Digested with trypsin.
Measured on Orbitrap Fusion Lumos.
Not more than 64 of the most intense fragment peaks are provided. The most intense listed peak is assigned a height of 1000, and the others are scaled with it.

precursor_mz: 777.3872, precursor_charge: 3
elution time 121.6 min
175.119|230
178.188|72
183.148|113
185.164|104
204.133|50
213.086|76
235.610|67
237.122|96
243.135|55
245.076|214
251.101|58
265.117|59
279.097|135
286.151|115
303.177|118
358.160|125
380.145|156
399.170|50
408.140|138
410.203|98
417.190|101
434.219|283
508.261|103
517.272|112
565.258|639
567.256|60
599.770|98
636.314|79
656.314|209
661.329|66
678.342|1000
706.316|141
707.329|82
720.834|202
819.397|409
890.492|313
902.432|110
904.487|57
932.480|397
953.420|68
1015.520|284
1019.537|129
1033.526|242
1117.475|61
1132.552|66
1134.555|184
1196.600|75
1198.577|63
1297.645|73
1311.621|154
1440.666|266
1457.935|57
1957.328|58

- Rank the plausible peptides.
  IPIHNEDITYDELVLMMQR
ID confidence: 0.99

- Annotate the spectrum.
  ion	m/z
y1+	175.119
a2+	183.148
int. TY-CO	237.122
int. EL	243.135
int. ED	245.076
int. YD-CO	251.101
int. TY	265.117
int. YD	279.097
y2-NH3+	286.151
y2+	303.177
int. EDI	358.160
int. TYD	380.145
int. YDE	408.140
b7++	410.203
y3-NH3+	417.190
y3+	434.219
b9-H2O++	508.261
b9++	517.272
y4+	565.258
b11++	656.314
y5+	678.342
int. PIHNED	706.316
b12++	720.834
b7+	819.397
y7+	890.492
a8+	904.487
b8+	932.480
b9-H2O+	1015.520
y8+	1019.537
b9+	1033.526
y9+	1134.555
b10+	1196.600
b11+	1311.621
b12+	1440.666

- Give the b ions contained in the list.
  b7, b8, b9, b10, b11 and b12.

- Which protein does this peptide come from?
  Protein TFG (TFG, Q92734), residues 24 to 42.